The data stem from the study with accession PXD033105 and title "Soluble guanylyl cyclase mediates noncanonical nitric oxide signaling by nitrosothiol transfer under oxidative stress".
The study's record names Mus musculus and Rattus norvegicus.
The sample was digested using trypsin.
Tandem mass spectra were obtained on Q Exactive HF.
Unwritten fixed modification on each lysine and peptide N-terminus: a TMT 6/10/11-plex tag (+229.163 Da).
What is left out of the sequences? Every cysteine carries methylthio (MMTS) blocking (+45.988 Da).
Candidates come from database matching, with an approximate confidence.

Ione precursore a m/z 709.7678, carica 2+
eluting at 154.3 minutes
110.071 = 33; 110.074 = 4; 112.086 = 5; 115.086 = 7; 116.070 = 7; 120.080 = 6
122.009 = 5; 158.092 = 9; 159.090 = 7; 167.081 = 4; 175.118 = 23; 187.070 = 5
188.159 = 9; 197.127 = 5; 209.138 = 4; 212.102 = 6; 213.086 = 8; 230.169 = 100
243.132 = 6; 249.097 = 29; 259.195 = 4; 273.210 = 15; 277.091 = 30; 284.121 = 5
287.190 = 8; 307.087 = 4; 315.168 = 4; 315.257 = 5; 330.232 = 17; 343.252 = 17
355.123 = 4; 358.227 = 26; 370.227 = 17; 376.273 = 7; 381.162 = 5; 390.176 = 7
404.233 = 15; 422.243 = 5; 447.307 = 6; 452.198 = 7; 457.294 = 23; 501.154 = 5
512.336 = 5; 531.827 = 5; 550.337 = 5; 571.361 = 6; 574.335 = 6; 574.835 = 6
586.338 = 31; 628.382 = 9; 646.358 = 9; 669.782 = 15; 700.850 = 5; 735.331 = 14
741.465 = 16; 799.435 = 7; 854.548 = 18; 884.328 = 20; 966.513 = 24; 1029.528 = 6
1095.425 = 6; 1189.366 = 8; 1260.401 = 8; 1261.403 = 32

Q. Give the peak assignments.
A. 175.118 y_1 +R, 287.190 b_1 +G, 358.227 b_2 +A, 457.294 b_3 +V, 586.338 b_4 +E, 735.331 b_5 +C, 884.328 b_6 +C, 1095.425 b_8 +PN, 158.092 y_1-NH3, 307.087 y_2-NH3, 259.195 a_1, 330.232 a_2, 112.086 immonium R-NH3, 230.169 tag ion

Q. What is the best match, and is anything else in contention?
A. GAVECCPNCR
Assignment confidence: secure, 99%

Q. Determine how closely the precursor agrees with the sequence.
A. Calculated m/z 709.7726 implies an error of -6.7 ppm.

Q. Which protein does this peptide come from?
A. DnaJ homolog subfamily A member 1 (Dnaja1, P63037, Mus musculus), residues 145 to 154 (shared; other genes: 1).

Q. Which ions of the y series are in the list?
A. y1.